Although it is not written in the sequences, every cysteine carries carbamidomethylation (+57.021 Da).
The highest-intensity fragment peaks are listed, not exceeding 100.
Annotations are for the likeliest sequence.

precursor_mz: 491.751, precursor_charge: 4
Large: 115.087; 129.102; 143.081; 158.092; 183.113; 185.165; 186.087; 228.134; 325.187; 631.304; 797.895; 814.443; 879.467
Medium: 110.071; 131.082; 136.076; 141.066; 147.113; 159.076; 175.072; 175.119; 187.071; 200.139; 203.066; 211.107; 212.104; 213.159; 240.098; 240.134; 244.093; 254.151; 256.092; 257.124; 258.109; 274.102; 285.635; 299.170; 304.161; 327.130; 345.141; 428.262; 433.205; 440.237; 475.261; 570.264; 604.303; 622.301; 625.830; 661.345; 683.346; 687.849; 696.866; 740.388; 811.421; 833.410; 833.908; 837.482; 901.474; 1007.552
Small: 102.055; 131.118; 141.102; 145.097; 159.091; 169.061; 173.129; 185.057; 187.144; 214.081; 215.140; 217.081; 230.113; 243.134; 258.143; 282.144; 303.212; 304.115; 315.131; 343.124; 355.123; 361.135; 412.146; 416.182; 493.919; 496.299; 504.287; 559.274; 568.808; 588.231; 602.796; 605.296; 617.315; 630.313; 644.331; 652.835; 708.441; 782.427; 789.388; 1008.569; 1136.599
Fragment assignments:
175.12 y1 +R
304.16 y2 +E
433.21 y3 +E
570.26 y4 +H
285.64 y4^2
683.35 y5 +I
879.47 y7 +PV
440.24 y7^2
1007.55 y8 +K
504.29 y8^2
1136.60 y9 +E
568.81 y9^2
625.83 y10^2 +N
661.35 y11^2 +A
696.87 y12^2 +A
740.39 y13^2 +S
493.92 y13^3
797.90 y14^2 +D
833.41 y15^2 +A
228.13 b2 +LN
299.17 b3 +A
158.09 y1-NH3
416.18 y3-NH3
617.32 y10-NH3^2
652.84 y11-NH3^2
789.39 y14-NH3^2
211.11 b2-NH3
282.14 b3-NH3
200.14 a2
212.10 internal SAA-H2O
230.11 internal SAA
256.09 internal ADS-H2O
257.12 internal NAA
258.11 internal AAD
274.10 internal ADS
315.13 internal ANE
345.14 internal AADS
102.06 imm E
110.07 imm H
833.91 y15^2+i
Assignment: LNAADSAANEKPVIHEER (prob. 99%)
PTMs: none
Molecular formula: C82H134N26O30
Monoisotopic mass: 1962.9759 Da
Share of listed intensity explained: 45%
Neutral mass: 1962.975 Da
Likely interfering peptide: VIGSSESPIEGDRK (3+), giving y1 147.11, b2 213.16, y2 303.21, y4 475.26, y5 604.30, y7 814.44, y8 901.47

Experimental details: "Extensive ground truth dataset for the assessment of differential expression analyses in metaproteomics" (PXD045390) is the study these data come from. The digestion used trypsin. Spectra were recorded on Orbitrap Exploris 480 using HCD fragmentation.